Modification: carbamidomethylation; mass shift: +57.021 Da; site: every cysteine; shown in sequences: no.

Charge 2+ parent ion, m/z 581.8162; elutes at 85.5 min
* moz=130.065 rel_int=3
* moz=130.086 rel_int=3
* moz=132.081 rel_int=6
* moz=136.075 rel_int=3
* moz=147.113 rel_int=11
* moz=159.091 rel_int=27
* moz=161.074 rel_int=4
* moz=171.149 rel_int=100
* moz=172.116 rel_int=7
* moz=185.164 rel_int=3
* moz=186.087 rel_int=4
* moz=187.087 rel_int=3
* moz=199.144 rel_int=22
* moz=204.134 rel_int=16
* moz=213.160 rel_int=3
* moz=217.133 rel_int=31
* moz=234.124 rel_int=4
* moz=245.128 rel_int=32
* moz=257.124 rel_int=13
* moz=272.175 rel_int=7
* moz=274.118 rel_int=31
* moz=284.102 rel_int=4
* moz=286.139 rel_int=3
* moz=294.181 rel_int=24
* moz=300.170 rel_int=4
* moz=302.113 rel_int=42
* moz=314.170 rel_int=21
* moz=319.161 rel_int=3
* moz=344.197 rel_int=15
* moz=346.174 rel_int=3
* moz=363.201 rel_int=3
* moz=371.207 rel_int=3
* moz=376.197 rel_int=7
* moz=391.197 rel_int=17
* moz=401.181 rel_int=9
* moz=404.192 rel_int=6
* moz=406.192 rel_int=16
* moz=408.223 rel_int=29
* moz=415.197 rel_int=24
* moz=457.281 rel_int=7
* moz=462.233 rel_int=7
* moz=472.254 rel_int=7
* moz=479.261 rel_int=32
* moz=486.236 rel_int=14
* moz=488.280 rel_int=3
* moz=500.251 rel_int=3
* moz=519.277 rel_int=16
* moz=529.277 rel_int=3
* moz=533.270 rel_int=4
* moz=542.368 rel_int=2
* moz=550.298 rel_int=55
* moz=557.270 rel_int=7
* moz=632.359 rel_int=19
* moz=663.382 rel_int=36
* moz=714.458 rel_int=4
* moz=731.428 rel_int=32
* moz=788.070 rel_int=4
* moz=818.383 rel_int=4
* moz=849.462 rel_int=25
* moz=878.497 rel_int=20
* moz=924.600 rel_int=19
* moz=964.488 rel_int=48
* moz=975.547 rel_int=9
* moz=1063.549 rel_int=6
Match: VVDWLAANFK
Probability correct: 0.99
Other possibilities: n/a
Precursor mass error: -0.3 ppm | Matched intensity: 67% | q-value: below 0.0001 | Protein's organism: Cajanus cajan | Precursor neutral mass: 1161.618 Da
Identified fragments: y1-NH3 (130.09) | y1 (147.11) | immonium W (159.09) | a2 (171.15) | internal-AN (186.09) | b2 (199.14) | internal-AAN (257.12) | internal-WL-CO (272.18) | internal-DW-CO (274.12) | y2 (294.18) | internal-WL (300.17) | internal-DW (302.11) | b3 (314.17) | internal-WLA (371.21) | y3-NH3 (391.20) | internal-VDW (401.18) | internal-AANF (404.19) | y3 (408.22) | internal-DWL (415.20) | y4-NH3 (462.23) | a4 (472.25) | y4 (479.26) | internal-DWLA (486.24) | b4 (500.25) | y5-NH3 (533.27) | y5 (550.30) | y6 (663.38) | y7 (849.46) | y8 (964.49) | y9 (1063.55)

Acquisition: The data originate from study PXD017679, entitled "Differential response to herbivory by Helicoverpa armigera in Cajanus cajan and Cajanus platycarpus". The sample is from Cajanus cajan. Leaf proteomes of pod borer susceptible Cajanus cajan and resistant wild relative Cajanus platycarpus are compared after Helicoverpa armigera herbivory. The design likely includes control and herbivore-fed leaves at time points such as 96 h. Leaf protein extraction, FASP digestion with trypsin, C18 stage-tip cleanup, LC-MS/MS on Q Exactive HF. Conditions of this sample: material: leaf. Proteolysis: trypsin. Instrument | Q Exactive HF.